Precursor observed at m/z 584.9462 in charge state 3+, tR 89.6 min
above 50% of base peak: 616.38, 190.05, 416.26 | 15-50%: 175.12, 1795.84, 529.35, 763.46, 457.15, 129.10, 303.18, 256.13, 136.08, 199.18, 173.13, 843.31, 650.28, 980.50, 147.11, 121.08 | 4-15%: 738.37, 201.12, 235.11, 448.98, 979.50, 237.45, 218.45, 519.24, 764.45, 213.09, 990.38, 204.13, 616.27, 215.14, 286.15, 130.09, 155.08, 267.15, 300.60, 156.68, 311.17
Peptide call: GPTMPDEDFFSLIQR, probability 99%
Mods: none
Molecular formula: C78H117N19O25S
Share of listed intensity explained: 48%
Precursor neutral mass: 1751.817 Da
Peak labels: 155.08 = b2, 173.13 = internal SL-CO, 175.12 = y1, 201.12 = internal SL, 213.09 = internal PD, 235.11 = internal FS, 256.13 = b3, 286.15 = y2-NH3, 303.18 = y2, 416.26 = y3, 457.15 = internal PDED, 529.35 = y4, 616.38 = y5, 990.38 = b9

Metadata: In terms of species, the sample is from Homo sapiens. Experimental condition: strain: HEK293; material: cell lysate; extract: GFP-Trap affinity pull-down. Proteins were cut into peptides with trypsin. MS/MS on Q Exactive HF-X, fragmentation by HCD.